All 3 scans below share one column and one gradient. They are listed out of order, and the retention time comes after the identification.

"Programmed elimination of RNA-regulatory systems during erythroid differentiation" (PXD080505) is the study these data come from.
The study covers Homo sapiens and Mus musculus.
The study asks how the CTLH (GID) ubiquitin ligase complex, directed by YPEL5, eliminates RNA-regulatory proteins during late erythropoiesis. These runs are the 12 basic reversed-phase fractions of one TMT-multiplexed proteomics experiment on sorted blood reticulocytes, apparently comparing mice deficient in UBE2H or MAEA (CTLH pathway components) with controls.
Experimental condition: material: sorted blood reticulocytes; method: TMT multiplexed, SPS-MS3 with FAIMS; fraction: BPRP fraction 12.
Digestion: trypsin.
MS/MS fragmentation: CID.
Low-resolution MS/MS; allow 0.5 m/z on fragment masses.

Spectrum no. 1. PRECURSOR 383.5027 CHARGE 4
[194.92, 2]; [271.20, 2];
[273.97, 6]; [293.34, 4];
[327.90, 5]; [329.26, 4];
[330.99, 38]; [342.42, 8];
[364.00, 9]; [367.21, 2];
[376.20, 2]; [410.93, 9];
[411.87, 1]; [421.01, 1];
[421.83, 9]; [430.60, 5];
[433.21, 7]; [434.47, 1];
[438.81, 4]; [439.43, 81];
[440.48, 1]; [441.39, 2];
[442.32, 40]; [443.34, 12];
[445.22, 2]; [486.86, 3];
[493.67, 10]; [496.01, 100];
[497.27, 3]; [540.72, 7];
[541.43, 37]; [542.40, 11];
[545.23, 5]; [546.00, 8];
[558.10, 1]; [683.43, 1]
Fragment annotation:
433.21: y2
683.43: y4
342.42: y4^2+
410.93: y5^2+
439.43: y6^2+
496.01: y7^2+
330.99: y7^3+
545.23: y8^2+
364.00: y8^3+
329.26: b1
442.32: b2
541.43: b3
493.67: b7^2+
443.34: b2 iso1
542.40: b3 iso1
Assignment: [+229.1629]-VIVLGHHLGK[+229.1629]
Confidence in the match: confident, 99%
Close rivals: none
RT: 42.2 min

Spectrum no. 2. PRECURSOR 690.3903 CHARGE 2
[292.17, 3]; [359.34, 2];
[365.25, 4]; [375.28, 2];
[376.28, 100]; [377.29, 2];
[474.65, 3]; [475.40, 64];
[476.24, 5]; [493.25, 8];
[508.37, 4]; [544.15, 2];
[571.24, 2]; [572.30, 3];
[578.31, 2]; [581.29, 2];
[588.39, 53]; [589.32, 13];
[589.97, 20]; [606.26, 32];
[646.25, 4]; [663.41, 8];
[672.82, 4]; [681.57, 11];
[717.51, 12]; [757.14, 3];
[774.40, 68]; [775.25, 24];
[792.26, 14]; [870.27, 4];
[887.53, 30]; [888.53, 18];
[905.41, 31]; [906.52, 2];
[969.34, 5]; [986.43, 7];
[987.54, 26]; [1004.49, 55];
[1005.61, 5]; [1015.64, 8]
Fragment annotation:
376.28: y1
475.40: y2
588.39: y3
717.51: y4
774.40: y5
887.53: y6
1015.64: y7
508.37: y7^2+
589.97: y8^2+
365.25: b3
493.25: b4
606.26: b5
663.41: b6
792.26: b7
905.41: b8
1004.49: b9
646.25: b6-17
986.43: b9-18
987.54: b9-17
578.31: a5
681.57: parent-18^2+
377.29: y1 iso1
589.32: y3 iso1
775.25: y5 iso1
888.53: y6 iso1
906.52: b8 iso1
1005.61: b9 iso1
Assignment: SNYQLGELVK[+229.1629]
Confidence in the match: confident, 99%
Close rivals: none
RT: 42.4 min

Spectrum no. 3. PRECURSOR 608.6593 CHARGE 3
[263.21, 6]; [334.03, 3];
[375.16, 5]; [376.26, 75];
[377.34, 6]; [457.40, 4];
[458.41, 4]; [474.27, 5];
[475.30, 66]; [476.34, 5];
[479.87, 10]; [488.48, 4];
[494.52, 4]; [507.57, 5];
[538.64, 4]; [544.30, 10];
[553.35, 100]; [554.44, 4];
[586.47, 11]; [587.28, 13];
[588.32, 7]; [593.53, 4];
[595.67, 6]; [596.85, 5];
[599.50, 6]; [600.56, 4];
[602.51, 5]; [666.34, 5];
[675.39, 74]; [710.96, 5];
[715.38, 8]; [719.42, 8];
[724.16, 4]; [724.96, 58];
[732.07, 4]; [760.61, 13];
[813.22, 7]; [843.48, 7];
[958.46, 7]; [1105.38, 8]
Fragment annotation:
376.26: y1
475.30: y2
719.42: y4
586.47: b3
715.38: b4
843.48: b6
958.46: b7
479.87: b7^2+
1105.38: b8
553.35: b8^2+
675.39: b10^2+
724.96: b11^2+
457.40: y2-18
544.30: b8-18^2+
666.34: b10-18^2+
377.34: y1 iso1
476.34: y2 iso1
Assignment: [+229.1629]-DIQEGADM[+15.9949]LMVK[+229.1629]
Confidence in the match: confident, 99%
Close rivals: none
RT: 51.6 min